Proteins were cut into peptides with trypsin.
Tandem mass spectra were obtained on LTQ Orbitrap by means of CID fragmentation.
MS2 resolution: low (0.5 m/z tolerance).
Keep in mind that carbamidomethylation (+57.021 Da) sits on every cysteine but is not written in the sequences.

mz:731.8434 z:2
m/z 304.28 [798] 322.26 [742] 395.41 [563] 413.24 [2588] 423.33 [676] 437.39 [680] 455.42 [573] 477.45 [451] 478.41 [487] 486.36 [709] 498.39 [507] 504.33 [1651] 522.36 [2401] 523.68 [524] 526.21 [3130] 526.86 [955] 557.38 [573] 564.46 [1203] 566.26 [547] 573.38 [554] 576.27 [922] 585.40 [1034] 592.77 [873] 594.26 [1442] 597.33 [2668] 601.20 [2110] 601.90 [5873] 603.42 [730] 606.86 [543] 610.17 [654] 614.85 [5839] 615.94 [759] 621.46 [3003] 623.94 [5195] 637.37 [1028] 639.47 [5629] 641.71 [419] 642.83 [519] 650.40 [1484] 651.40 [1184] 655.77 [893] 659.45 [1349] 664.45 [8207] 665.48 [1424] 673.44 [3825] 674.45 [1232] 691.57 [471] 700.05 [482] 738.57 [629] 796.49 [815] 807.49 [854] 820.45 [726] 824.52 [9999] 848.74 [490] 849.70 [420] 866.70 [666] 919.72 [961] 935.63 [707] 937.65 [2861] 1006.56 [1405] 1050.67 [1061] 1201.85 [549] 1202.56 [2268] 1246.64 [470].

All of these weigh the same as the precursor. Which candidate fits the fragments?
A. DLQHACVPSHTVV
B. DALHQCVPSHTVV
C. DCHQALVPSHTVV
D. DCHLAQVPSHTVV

D, peptide DCHLAQVPSHTVV.

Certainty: firm
Identified fragments: 413.24 -> b3 | 437.39 -> y4-18 | 455.42 -> y4 | 498.39 -> a4 | 526.21 -> b4 | 573.38 -> b10^2 | 585.40 -> y11-18^2 | 597.33 -> b5 | 623.94 -> b11^2 | 639.47 -> y6 | 673.44 -> b12^2 | 738.57 -> y7 | 796.49 -> a7 | 807.49 -> b7-17 | 824.52 -> b7 | 866.70 -> y8 | 937.65 -> y9 | 1050.67 -> y10 | 1246.64 -> b11